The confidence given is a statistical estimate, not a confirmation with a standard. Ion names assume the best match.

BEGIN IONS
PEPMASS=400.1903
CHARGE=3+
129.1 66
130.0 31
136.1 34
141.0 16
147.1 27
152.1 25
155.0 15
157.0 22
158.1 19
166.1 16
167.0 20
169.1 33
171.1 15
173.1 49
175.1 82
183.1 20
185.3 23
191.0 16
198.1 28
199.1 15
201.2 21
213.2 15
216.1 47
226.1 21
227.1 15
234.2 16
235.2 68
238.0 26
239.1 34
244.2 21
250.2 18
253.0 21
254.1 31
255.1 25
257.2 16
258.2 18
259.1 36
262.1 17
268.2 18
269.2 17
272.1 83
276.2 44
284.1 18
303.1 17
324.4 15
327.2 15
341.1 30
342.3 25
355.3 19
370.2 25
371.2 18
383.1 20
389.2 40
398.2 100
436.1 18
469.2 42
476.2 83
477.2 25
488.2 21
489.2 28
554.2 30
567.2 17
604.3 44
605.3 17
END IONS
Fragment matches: 398.2 -> b4-H3PO4; 272.1 -> b2; 476.2 -> y4; 175.1 -> y1; 129.1 -> a1; 604.3 -> y6; 276.2 -> y2; 389.2 -> y3; 254.1 -> b2-H2O; 554.2 -> b6-H3PO4; 341.1 -> b3-H3PO4; 477.2 -> y4 13C; 157.0 -> y1-H2O; 605.3 -> y6 13C; 171.1 -> b3-H3PO4²⁺
Best match: RDS[Phospho]GVGASLTR 99%
Chemical formula: C44H80N17O20P
Calculated mass: 1197.5503 Da
Error: -1.0 ppm
Backbone bonds with an ion: 6 of 10
Measured neutral mass: 1197.549 Da

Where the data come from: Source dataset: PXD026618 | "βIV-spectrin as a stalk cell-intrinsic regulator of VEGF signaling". Sample organism: Mus musculus. Sample conditions: material: endothelial cells; extract: phosphopeptide enrichment, TiO2. The peptides were measured on Orbitrap Fusion Lumos. Fragment tolerance: 0.5 m/z.